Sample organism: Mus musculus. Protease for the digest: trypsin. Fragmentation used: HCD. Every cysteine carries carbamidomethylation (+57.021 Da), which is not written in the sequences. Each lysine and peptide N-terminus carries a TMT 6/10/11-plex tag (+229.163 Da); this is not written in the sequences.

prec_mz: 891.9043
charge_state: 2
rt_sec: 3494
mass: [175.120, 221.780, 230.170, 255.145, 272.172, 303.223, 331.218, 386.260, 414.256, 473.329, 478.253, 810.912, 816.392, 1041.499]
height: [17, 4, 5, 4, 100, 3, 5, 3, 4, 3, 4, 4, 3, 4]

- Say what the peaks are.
  175.120,y1
230.170,intact tag
255.145,y2-NH3
272.172,y2
303.223,a1
331.218,b1
414.256,b2-CH4SO
478.253,b2
816.392,y7
1041.499,y9

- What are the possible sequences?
  TM(ox)PS(ph)PQAETQDPR
Conf.: very high, 99%

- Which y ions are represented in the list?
  y1, y2, y7 and y9.

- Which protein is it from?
  DENN domain-containing protein 1A (Dennd1a, Q8K382), residues 470 to 482.

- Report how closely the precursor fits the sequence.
  From the calculated m/z, 891.9002, an error of +4.6 ppm follows.